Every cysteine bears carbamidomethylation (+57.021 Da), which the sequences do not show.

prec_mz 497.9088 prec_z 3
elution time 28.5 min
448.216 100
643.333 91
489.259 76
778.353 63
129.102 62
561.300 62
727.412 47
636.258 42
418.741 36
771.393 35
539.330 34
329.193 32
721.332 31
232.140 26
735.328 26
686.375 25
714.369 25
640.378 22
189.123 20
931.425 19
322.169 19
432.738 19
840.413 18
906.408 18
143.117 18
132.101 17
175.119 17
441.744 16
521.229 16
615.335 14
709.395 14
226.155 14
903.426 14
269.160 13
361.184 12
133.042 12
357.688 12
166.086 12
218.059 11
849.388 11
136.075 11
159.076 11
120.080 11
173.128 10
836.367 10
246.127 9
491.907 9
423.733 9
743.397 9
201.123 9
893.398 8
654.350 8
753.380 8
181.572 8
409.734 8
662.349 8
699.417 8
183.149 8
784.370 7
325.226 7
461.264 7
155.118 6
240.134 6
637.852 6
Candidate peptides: {"RAFGGPGAGCISEGR": 0.99}
Formula: C61H98N22O20S
Monoisotopic mass: 1490.7048 Da
Precursor error: -0.2 ppm
Observed mass: 1490.705 Da
Peptide ends: one end was not made by the enzyme
What each peak is: 175.119 [y1]; 232.140 [y2]; 361.184 [y3]; 448.216 [y4]; 561.300 [y5]; 721.332 [y6]; 778.353 [y7]; 849.388 [y8]; 906.408 [y9]; 489.259 [b5]; 643.333 [b7]; 322.169 [b7++]; 714.369 [b8]; 357.688 [b8++]; 771.393 [b9]; 931.425 [b10]; 753.380 [b9-H2O]; 461.264 [a5]; 615.335 [a7]; 686.375 [a8]; 743.397 [a9]; 903.426 [a10]; 491.907 [parent-H2O+++]; 173.128 [int(IS-CO)]; 201.123 [int(IS)]; 218.059 [int(GC)]; 120.080 [imm. F]; 133.042 [imm. C(cam)]

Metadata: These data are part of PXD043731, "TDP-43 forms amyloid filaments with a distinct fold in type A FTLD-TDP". Species of origin: Homo sapiens. Peptides were produced with chymotrypsin as the protease. Peptides were fragmented with HCD and the spectra were recorded on Orbitrap Eclipse.